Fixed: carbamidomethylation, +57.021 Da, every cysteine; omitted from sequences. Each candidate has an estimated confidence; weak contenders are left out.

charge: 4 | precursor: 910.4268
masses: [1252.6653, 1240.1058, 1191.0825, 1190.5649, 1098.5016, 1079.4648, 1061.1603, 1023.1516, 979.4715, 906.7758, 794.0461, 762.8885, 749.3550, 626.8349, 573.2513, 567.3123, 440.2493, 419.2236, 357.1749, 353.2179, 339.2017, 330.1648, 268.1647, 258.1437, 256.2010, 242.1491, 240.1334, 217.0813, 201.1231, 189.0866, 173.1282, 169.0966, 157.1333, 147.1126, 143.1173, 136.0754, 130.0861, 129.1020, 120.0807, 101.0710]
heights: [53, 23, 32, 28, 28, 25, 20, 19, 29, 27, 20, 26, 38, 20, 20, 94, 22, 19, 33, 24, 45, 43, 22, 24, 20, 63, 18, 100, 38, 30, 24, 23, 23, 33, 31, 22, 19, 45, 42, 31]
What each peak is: 101.0710 is Imm-Q, 129.1020 is y1-H2O, 130.0861 is y1-NH3, 147.1126 is y1, 189.0866 is a2, 217.0813 is b2, 242.1491 is internal IAG, 258.1437 is y2-NH3, 330.1648 is b3, 357.1749 is internal LQD, 573.2513 is b5, 794.0461 is y21(3+), 1061.1603 is y28(3+), 1190.5649 is y21(2+), 1240.1058 is y22(2+)
Sequence: SELQDMEAQQVNEAESAREQLQDLHDQIAGQK
Est. probability: 60%
Could also be: something else [40%]
Observed mass: 3637.678 Da

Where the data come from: Source species: Homo sapiens. Sample conditions: method: strong cation exchange fractionation; extract: strong cation exchange peptide fraction; fraction: SCX fraction 5. The proteins had been digested by trypsin. Fragmentation by HCD.